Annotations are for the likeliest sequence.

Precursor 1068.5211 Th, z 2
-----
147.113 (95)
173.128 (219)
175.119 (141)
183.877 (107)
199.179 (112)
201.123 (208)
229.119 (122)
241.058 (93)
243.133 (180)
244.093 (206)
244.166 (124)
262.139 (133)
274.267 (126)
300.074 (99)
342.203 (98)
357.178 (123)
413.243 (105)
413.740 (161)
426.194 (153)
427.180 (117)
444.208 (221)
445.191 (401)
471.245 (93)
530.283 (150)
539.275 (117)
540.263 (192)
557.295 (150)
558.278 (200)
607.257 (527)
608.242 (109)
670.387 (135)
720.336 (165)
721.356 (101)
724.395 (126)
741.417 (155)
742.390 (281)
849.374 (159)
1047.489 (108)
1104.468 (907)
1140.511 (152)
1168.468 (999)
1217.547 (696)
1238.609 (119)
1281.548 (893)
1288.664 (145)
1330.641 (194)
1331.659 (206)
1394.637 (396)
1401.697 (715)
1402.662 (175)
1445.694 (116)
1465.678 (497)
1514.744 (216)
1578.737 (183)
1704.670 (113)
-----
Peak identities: y1 147.113 | a2 173.128 | b2 201.123 | internal DI 229.119 | internal EL 243.133 | internal QD 244.093 | y2 262.139 | internal DII 342.203 | internal LQD 357.178 | internal DIIA 413.243 | b4-H2O 426.194 | b4-NH3 427.180 | b4 444.208 | internal DELS 445.191 | b5-H2O 539.275 | b5-NH3 540.263 | b5 557.295 | y5 607.257 | b6 670.387 | y6 720.336 | b7-NH3 724.395 | b7 741.417 | y7 849.374 | y10-CH4SO 1104.468 | y10 1168.468 | y11-CH4SO 1217.547 | y11 1281.548 | y12-CH4SO 1330.641 | y12 1394.637 | y13 1465.678 | y14 1578.737
Match: SLQDIIAILGM(ox)DELSEEDK at M+1 0.80 / SLQ(deam)DIIAILGM(ox)DELSEEDK 0.10

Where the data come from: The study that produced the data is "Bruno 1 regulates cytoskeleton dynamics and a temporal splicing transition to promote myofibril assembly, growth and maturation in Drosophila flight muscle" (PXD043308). The sample material stems from Drosophila melanogaster. Sample conditions: material: flight muscle. The peptides come from proteins digested with trypsin. Acquisition details: instrument Q Exactive HF, fragmentation HCD.